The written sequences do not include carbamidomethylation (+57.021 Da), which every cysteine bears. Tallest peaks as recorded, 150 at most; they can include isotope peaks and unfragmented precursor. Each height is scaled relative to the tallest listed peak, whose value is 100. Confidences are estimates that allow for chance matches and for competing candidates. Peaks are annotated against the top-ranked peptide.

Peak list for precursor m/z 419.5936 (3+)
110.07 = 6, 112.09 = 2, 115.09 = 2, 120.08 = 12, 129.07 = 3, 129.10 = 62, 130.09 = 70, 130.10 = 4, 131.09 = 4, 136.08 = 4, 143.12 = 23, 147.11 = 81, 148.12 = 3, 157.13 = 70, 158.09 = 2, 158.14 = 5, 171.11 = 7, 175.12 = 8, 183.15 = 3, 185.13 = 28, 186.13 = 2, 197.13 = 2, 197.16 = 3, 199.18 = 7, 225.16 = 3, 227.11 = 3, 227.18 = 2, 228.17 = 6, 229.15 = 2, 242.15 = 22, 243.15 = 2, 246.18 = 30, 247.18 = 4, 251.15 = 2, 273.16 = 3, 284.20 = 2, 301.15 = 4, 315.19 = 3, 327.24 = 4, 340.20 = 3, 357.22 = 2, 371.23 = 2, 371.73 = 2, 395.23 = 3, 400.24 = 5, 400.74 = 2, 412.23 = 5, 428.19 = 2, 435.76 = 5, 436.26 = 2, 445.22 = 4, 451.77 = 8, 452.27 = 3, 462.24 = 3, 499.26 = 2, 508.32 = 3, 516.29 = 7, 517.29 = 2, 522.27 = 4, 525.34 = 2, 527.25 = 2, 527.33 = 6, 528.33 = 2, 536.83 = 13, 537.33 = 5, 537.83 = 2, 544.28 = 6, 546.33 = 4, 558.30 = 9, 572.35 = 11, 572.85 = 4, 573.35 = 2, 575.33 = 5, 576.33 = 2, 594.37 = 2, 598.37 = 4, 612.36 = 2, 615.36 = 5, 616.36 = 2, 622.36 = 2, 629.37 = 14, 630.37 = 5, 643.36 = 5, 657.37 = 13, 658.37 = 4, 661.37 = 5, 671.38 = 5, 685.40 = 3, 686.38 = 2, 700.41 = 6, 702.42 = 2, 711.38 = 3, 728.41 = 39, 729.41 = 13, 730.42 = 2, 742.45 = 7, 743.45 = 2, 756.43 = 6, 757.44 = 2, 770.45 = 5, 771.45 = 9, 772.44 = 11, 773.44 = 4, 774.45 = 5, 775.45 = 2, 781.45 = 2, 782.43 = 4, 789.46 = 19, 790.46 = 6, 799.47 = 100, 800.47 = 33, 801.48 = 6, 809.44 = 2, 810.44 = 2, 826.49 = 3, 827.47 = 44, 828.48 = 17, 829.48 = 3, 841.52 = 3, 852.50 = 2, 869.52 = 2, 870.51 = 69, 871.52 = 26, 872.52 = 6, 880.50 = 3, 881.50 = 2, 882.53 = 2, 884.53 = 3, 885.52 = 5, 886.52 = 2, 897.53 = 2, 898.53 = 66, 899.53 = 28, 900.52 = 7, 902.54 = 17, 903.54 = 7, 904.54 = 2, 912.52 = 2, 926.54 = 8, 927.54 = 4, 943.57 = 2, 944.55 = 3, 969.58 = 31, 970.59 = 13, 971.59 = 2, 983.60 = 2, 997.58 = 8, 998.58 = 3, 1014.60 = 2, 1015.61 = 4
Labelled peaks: y1 +K at 147.11; y2 +V at 246.18; y6 at 546.33; y7 +R at 702.42; y8 +S at 789.46; y8++ at 395.23; y9 +L at 902.54; y9++ at 451.77; y10++ +L at 508.32; y11++ +G at 536.83; y12++ +A at 572.35; b2 +LA at 185.13; b3 +G at 242.15; b10 at 912.52; y1-H2O at 129.10; y1-NH3 at 130.09; y2-H2O at 228.17; y2-NH3 at 229.15; y3-H2O at 327.24; y7-NH3 at 685.40; y8-H2O at 771.45; y8-NH3 at 772.44; y9-H2O at 884.53; y9-NH3 at 885.52; b8-NH3 at 781.45; a2 at 157.13; internal GLL at 284.20; internal SGGV at 301.15; internal LSR at 357.22; internal GLLS at 371.23; imm. R-NH3 at 112.09; y1-H2O isotope at 130.10; y1-NH3 isotope at 131.09; y1 isotope at 148.12; a2 isotope at 158.14; b2 isotope at 186.13; b3 isotope at 243.15; y2 isotope at 247.18; y9++ isotope at 452.27; y11++ isotope at 537.33; y11++ 2nd isotope at 537.83; y12++ isotope at 572.85; y12++ 2nd isotope at 573.35; y8-NH3 isotope at 773.44; y8 isotope at 790.46; y9 isotope at 903.54; y9 2nd isotope at 904.54
Top candidate: LAGLLSRSGGVVK
Estimated confidence: 99%
Modified residues: none | Explained intensity: 40% | Bond coverage: 10 of 12 | Neutral mass: 1255.759 Da | Stretches of unproven order: S8-G10

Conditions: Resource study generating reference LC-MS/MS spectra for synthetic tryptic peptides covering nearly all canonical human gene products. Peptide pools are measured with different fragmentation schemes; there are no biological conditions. The sample: run type: standard. The peptide ions were fragmented by HCD. No biological sample was used; the peptides were synthesised.